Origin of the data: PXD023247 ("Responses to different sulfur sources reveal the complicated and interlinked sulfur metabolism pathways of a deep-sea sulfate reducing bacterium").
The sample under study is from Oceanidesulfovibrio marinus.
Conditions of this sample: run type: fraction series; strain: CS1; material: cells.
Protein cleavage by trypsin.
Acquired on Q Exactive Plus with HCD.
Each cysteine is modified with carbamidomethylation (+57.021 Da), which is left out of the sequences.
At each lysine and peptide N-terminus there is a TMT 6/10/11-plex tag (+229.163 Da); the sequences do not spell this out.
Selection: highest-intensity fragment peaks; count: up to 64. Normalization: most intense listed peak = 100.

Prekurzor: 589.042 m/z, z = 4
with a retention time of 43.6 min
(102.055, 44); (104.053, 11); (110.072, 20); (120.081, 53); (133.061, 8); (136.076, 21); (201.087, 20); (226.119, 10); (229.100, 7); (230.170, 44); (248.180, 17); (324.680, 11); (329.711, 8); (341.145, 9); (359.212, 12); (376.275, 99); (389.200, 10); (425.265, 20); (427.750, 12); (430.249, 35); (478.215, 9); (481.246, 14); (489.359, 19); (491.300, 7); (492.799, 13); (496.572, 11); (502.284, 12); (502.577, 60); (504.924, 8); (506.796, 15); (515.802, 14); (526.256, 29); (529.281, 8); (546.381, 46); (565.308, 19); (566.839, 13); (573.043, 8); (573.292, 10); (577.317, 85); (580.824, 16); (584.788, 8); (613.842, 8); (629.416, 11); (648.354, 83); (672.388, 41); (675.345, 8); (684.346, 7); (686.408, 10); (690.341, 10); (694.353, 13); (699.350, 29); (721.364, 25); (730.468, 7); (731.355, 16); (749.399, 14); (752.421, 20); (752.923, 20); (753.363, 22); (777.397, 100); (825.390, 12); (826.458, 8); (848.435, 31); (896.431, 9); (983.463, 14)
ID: EAFAEAPQDSFVTM(+15.99)GIK, carrying a calcium ion in place of two protons (+37.947 Da) at an undetermined site
Confidence in the match: 0.85
Competing matches: n/a
Protein: DUF4198 domain-containing protein (DQK91_18590, A0A6P1ZCS2)
Labelled peaks:
  376.275 y1
  489.359 y2
  546.381 y3
  753.363 y11++
  359.212 b1
  430.249 b2
  577.317 b3
  648.354 b4
  777.397 b5
  848.435 b6
  629.416 y4-CH4SO
  730.468 y5-CH4SO
  721.364 y11-CH4SO++
  749.399 a5
  573.043 precursor-CH4SO++++
  584.788 precursor-NH3++++
  201.087 AE internal
  226.119 PQ internal
  102.055 imm. E
  104.053 imm. M
  120.081 imm. F
  230.170 intact tag
  573.292 precursor-CH4SO++++ isotope